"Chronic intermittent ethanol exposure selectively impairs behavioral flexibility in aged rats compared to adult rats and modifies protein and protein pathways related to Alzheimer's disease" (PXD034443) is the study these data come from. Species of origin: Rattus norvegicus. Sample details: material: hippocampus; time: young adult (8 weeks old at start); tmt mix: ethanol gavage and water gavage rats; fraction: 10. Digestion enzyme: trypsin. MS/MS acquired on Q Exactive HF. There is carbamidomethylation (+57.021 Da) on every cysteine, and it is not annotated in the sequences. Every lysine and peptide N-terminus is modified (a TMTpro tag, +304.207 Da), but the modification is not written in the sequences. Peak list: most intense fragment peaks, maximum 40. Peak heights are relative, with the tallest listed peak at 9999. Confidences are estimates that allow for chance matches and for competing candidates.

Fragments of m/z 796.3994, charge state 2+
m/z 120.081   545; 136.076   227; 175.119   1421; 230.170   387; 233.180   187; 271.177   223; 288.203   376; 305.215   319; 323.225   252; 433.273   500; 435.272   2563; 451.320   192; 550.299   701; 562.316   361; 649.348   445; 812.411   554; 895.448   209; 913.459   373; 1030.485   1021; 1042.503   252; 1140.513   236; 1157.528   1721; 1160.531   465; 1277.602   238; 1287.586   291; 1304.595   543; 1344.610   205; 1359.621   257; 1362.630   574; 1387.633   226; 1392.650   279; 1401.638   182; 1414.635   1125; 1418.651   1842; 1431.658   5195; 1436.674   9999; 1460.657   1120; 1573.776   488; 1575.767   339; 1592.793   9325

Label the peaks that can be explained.
435.272 y3 | 1157.528 b7 | 175.119 y1 | 1030.485 y8 | 550.299 y4 | 812.411 b4 | 120.081 immonium F | 1304.595 b8 | 433.273 b1 | 649.348 b3 | 288.203 y2 | 913.459 b5 | 562.316 b2 | 305.215 tag ion | 1042.503 b6 | 136.076 immonium Y | 271.177 y2-NH3 | 895.448 b5-H2O

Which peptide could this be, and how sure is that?
QESYTEDFIR, 99%

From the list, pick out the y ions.
y1, y2, y3, y4 and y8.

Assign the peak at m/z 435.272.
That peak, m/z 435.272, is y3: the last 3 residues (FIR), charge 1+.

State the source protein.
Small ribosomal subunit protein uS9m (Mrps9, A6INQ7), residues 66 to 75.